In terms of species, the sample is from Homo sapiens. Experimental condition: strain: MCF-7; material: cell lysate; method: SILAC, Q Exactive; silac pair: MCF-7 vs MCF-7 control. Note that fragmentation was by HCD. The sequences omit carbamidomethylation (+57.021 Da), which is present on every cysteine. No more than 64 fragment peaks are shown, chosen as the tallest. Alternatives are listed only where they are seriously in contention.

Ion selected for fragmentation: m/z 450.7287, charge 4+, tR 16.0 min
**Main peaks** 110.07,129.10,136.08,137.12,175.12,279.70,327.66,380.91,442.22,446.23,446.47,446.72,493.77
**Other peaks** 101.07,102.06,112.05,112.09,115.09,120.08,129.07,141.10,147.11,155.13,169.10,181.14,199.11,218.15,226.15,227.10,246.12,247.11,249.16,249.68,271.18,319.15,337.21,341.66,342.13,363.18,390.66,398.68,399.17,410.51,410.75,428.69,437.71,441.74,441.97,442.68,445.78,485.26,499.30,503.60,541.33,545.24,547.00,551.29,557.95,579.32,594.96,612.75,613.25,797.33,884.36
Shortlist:
1. QYNRHDSPEDVKRR (99%)
PTMs: none
Elemental formula: C74H118N28O25
Theoretical neutral mass: 1798.8823 Da
Precursor error: +1.9 ppm
Explained intensity: 55%
Bonds covered: 7 of 13
Protein's organism: Homo sapiens
Residues whose order the peaks leave open: N3-H5, S7-E9, V11-R13
Fragment matches:
101.07: a1
102.06: imm. E
110.07: imm. H
112.09: imm. R-NH3
136.08: imm. Y
175.12: y1
199.11: internal PE-CO
227.10: internal PE
271.18: y4-NH3(2+)
279.70: y4(2+)
337.21: y5(2+)
341.66: b5-NH3(2+)
342.13: internal PED
398.68: b6-H2O(2+)
399.17: b6-NH3(2+)
442.68: b7-NH3(2+)
446.23: prec-H2O(4+)
446.47: prec-NH3(4+)
446.72: prec-NH3(4+) 13C
485.26: y8-NH3(2+)
493.77: y8(2+)
499.30: internal DVKR
503.60: y12(3+)
545.24: b4-NH3
551.29: y9(2+)
557.95: y13(3+)
612.75: b10-H2O(2+)
613.25: b10-NH3(2+)
797.33: b6-NH3
884.36: b7-NH3